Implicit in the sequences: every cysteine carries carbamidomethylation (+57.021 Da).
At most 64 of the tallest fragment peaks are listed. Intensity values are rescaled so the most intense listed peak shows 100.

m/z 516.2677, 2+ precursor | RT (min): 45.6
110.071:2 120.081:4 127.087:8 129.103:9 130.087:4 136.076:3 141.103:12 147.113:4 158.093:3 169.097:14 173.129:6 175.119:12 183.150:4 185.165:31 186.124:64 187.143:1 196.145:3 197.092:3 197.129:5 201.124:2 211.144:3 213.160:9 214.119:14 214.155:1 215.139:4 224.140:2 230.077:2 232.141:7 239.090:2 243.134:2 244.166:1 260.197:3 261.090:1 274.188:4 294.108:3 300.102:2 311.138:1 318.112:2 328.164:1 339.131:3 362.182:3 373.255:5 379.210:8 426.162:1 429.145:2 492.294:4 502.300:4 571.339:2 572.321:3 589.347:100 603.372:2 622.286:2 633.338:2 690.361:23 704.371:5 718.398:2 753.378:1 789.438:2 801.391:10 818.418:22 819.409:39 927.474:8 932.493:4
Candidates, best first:
  NVNN(+0.98)PIFGR (prob. 99%)
Modified residues: deamidation on N4; Intensity explained: 53%; Bond coverage: 7 of 8; From protein: Calpain-6 (CAPN6, Q9Y6Q1); Protein positions: 342-350; Organism: Homo sapiens; Order not shown by the fragments: N1-V2
Ion assignments:
y5	589.35
a2	186.12
y7	818.42
b2	214.12
y1	175.12
y7-NH3	801.39
y3	379.21
y2	232.14
y6	704.37
internal PI-CO	183.15
y4	492.29
imm(F)	120.08
y5-NH3	572.32
b2-NH3	197.09
y3-NH3	362.18
internal PI	211.14
y1-NH3	158.09
internal NN(+0.98)	230.08
b3-NH3	311.14
b3	328.16
b4-NH3	426.16

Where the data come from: The sample originates from Homo sapiens. The protease here was trypsin. Fragmentation: HCD.